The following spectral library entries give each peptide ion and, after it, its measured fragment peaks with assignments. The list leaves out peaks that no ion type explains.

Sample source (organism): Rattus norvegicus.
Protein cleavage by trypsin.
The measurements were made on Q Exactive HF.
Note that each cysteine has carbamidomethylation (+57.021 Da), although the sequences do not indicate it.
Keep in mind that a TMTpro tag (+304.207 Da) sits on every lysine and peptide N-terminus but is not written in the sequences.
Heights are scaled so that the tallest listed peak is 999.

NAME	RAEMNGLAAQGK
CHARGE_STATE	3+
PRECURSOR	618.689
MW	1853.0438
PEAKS
<p m="200.103" h="62"/> internal AQ;<p m="305.215" h="128"/> intact tag;<p m="451.320" h="388"/> y1;<p m="508.342" h="737"/> y2;<p m="633.401" h="51"/> a3
<p m="636.400" h="405"/> y3;<p m="644.370" h="77"/> b3-NH3;<p m="661.396" h="150"/> b3;<p m="707.438" h="359"/> y4;<p m="778.475" h="258"/> y5
<p m="792.438" h="59"/> b4;<p m="889.453" h="83"/> b5-NH3;<p m="906.479" h="188"/> b5;<p m="935.506" h="182"/> a6;<p m="946.474" h="292"/> b6-NH3
<p m="963.501" h="657"/> b6;<p m="1048.590" h="806"/> a7;<p m="1059.560" h="60"/> b7-NH3;<p m="1076.585" h="894"/> b7;<p m="1119.627" h="391"/> a8
<p m="1130.597" h="88"/> b8-NH3;<p m="1147.622" h="999"/> b8;<p m="1190.670" h="341"/> a9;<p m="1218.659" h="664"/> b9;<p m="1318.724" h="189"/> a10
<p m="1346.717" h="312"/> b10;<p m="1403.739" h="111"/> b11;<p m="1854.053" h="813"/> parent
Match confidence: 99%

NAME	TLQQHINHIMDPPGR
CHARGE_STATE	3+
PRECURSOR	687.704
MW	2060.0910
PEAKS
<p m="110.071" h="298"/> Imm-H;<p m="175.119" h="46"/> y1;<p m="252.109" h="39"/> internal NH;<p m="305.215" h="49"/> intact tag;<p m="312.166" h="35"/> y3-NH3
<p m="329.193" h="27"/> y3;<p m="365.193" h="30"/> internal HIN;<p m="406.262" h="46"/> b1;<p m="408.235" h="48"/> y4-H2O;<p m="409.220" h="63"/> y4-NH3
<p m="426.246" h="999"/> y4;<p m="497.216" h="25"/> internal HIMD;<p m="519.346" h="46"/> b2;<p m="647.405" h="115"/> b3;<p m="672.313" h="23"/> y6
<p m="747.469" h="20"/> a4;<p m="775.464" h="213"/> b4;<p m="785.397" h="34"/> y7;<p m="884.528" h="85"/> a5;<p m="912.522" h="186"/> b5
<p m="997.611" h="22"/> a6;<p m="1025.608" h="67"/> b6;<p m="1139.649" h="145"/> b7;<p m="1248.712" h="102"/> a8;<p m="1259.685" h="22"/> b8-NH3
<p m="1276.708" h="117"/> b8
Match confidence: 99%

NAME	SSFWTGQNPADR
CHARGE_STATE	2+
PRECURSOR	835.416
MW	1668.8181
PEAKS
<p m="120.081" h="12"/> Imm-F;<p m="175.119" h="161"/> y1;<p m="305.215" h="55"/> intact tag;<p m="392.247" h="31"/> b1;<p m="441.209" h="35"/> y4-NH3
<p m="458.236" h="43"/> y4;<p m="479.279" h="22"/> b2;<p m="555.254" h="19"/> y5-NH3;<p m="572.279" h="16"/> y5;<p m="598.352" h="16"/> a3
<p m="626.347" h="43"/> b3;<p m="757.359" h="35"/> y7;<p m="784.431" h="22"/> a4;<p m="812.427" h="46"/> b4;<p m="826.411" h="38"/> parent-H2O^2+
<p m="858.407" h="39"/> y8;<p m="913.474" h="32"/> b5;<p m="970.498" h="17"/> b6;<p m="1044.486" h="42"/> y9;<p m="1098.554" h="36"/> b7
<p m="1184.602" h="11"/> a8;<p m="1191.554" h="32"/> y10;<p m="1212.599" h="48"/> b8;<p m="1278.587" h="52"/> y11;<p m="1478.679" h="11"/> b11-NH3
<p m="1495.705" h="42"/> b11;<p m="1669.826" h="999"/> parent
Match confidence: 99%